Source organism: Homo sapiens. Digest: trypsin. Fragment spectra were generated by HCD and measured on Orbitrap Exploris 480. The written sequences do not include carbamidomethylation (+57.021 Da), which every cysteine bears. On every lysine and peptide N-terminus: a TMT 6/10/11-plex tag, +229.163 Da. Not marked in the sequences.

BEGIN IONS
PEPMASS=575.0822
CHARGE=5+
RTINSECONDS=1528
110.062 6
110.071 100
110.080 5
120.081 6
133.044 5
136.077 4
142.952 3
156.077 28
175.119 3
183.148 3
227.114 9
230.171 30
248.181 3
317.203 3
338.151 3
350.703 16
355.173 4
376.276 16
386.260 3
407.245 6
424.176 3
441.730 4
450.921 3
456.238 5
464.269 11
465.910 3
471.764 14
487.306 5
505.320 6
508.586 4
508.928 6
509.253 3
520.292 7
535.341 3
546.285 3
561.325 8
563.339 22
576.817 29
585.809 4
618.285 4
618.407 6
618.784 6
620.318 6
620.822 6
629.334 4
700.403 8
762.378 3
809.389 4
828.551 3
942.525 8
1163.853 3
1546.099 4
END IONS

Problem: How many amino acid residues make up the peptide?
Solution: The peptide is 23 residues long.

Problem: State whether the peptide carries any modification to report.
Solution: No modification to report.

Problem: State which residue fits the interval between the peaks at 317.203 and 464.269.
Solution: The residue mass of phenylalanine (F) is 147.068, which matches the gap of 147.066.

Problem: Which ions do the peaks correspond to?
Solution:
y1: 156.077
y2: 227.114
y3: 355.173
y11++: 618.285
b1: 317.203
b2: 464.269
b3: 563.339
b4: 700.403
b4++: 350.703
b5++: 407.245
b6: 942.525
b6++: 471.764
b7++: 520.292
b8++: 585.809
b9++: 629.334
b11++: 762.378
b11+++: 508.586
b12+++: 546.285
y3-NH3: 338.151
b9-H2O++: 620.318
a3: 535.341
imm(H): 110.071
imm(F): 120.081
imm(C(cam)): 133.044
whole tag: 230.171
b9-H2O++ M+1: 620.822

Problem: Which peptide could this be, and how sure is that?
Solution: SFVHLEPMSHELPCGHTQTVQAH (prob. 99%)

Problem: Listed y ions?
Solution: y1, y2, y3 and y11.

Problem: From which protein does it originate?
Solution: Alpha-2-macroglobulin (A2M, P01023), residues 457 to 479.

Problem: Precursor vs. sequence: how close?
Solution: The error is -1.7 ppm, given a calculated m/z of 575.0832.

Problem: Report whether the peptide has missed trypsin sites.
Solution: No missed sites.